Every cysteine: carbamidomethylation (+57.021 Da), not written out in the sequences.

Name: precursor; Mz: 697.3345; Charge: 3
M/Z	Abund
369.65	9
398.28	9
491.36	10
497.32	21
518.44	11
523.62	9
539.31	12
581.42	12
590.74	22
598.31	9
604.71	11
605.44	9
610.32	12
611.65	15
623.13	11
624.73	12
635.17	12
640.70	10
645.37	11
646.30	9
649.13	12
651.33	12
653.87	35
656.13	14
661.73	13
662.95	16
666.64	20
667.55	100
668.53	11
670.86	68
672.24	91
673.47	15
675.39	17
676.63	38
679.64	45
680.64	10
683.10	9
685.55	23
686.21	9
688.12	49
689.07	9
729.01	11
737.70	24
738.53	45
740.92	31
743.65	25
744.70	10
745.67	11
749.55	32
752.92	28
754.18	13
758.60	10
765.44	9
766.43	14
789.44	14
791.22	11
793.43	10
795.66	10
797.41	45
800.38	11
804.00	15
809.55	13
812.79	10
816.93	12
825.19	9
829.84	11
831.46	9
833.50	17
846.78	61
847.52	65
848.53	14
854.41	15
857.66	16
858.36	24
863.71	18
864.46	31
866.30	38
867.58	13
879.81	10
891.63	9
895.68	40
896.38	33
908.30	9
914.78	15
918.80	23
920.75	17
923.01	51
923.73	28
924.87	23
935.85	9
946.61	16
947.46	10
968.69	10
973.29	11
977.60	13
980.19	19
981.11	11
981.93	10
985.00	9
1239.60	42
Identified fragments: 398.28 [y3] | 491.36 [b4] | 497.32 [y4] | 610.32 [y5] | 623.13 [y11 2+] | 666.64 [y12 2+] | 667.55 [y6] | 668.53 [y6 iso1] | 738.53 [y7] | 740.92 [b14 2+] | 797.41 [b15 2+] | 846.78 [b16 2+ or b8] | 857.66 [y16 2+] | 914.78 [y17 2+] | 968.69 [b18 2+] | 1239.60 [b11]
Best candidate: YVNNPNGSYDDIAGIVNEK[+8.0142] - 0.99
Modifications: a heavy SILAC label on K19 | Error: -1.3 ppm | Cleavages seen: 12 of 18 | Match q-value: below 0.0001 | Protein match: Phosphoribosylformylglycinamidine synthase subunit PurQ (purQ, P65904) | Position in protein: 166-184 | Taxon: Staphylococcus aureus | Observed mass: 2088.982 Da | Residues whose order the peaks leave open: Y1-V2, P5-G7, Y9-D11, N17-E18

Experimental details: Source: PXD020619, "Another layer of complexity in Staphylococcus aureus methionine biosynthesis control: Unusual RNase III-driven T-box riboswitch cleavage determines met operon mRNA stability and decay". In terms of species, the sample is from Staphylococcus aureus subsp. aureus str. Newman. Protease used: trypsin. Tandem mass spectra were obtained by CID. Fragment masses are of low resolution, good to about 0.5 m/z.